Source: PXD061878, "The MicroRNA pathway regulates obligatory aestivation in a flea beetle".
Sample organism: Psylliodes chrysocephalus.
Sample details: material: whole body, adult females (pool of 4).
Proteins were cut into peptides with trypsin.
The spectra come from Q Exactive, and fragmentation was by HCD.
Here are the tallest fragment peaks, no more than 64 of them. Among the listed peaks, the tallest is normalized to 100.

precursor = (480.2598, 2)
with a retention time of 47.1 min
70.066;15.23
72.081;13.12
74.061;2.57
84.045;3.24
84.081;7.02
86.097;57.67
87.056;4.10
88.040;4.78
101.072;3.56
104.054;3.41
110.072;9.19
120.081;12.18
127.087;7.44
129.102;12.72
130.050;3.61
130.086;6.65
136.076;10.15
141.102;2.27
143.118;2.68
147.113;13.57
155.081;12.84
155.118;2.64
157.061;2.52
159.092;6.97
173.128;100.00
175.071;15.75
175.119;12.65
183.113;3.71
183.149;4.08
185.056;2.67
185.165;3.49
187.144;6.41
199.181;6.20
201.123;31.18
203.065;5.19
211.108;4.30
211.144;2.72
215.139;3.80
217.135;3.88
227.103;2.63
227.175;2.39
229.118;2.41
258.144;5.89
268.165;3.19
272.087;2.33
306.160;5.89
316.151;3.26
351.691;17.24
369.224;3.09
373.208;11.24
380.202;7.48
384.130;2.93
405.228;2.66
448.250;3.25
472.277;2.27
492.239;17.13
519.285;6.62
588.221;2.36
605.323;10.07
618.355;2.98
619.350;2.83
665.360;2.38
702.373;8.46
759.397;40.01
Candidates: {"SLGPLWMR": "99%"}
Modified residues: none
Molecular formula: C44H70N12O10S
Theoretical neutral mass: 958.5059 Da
From protein: Phosphate carrier protein, mitochondrial (PSYICH_LOCUS2913, A0A9P0CKL8)
Position in protein: 212-219
Observed mass: 958.505 Da
Order not fixed by the main ion series: S1-L2
Explained peaks:
- P immonium, 70.066
- L/I immonium, 86.097
- M immonium, 104.054
- internal GP-CO, 127.087
- internal GP, 155.081
- W immonium, 159.092
- a2, 173.128
- y1, 175.119
- b2-H2O, 183.113
- internal PL-CO, 183.149
- b2, 201.123
- internal PL, 211.144
- b3, 258.144
- internal LGP, 268.165
- y2, 306.160
- y5++, 351.691
- y6++, 380.202
- y3, 492.239
- y4, 605.323
- y5, 702.373
- y6, 759.397